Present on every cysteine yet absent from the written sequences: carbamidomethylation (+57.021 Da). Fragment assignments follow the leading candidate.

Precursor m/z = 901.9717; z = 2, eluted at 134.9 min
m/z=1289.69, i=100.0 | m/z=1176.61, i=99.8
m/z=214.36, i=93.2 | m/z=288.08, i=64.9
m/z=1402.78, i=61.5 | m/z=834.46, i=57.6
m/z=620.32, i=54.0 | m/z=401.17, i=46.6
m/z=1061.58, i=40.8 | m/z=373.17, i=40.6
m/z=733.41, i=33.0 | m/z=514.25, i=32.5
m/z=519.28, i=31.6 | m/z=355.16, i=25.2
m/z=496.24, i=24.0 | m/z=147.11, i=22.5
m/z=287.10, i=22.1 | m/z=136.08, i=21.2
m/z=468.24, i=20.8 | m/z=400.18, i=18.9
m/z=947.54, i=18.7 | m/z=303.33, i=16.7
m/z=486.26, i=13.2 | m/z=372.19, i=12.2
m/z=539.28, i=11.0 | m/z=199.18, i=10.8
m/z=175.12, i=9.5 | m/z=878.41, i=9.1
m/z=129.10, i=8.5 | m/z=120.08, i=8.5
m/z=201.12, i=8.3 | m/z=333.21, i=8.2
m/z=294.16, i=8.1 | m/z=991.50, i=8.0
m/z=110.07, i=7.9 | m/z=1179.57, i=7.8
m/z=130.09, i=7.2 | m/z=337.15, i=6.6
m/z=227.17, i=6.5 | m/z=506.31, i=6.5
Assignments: y1 147.11; y3 333.21; y5 519.28; y6 620.32; y7 733.41; y8 834.46; y9 947.54; y10 1061.58; y11 1176.61; y12 1289.69; y13 1402.78; b3 288.08; b4 401.17; b5 514.25; y1-H2O 129.10; y1-NH3 130.09; b5-H2O 496.24; a4 373.17; a5 486.26; internal IL-CO 199.18; internal IL 227.17
Sequence: GDDILIDNLTITGESVK, 99%
Mods: none
Monoisotopic mass: 1801.9309 Da
Bond coverage: 12 of 16
Residues whose order the peaks leave open: G1-D3, G13-E14, S15-V16

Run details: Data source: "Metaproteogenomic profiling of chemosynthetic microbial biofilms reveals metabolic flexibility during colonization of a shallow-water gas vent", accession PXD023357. Recorded for this sample: organism: microbial mat metagenome (Epsilon- and Gammaproteobacteria); material: filamentous microbial biofilm; setting: shallow-water marine gas vent, about 3 m depth; extract: total protein, Laemmli buffer and urea, in-gel trypsin digest; method: label-free nanoLC-MS/MS, C18, Q Exactive HF, data-dependent acquisition. Proteins were subjected to digestion with trypsin.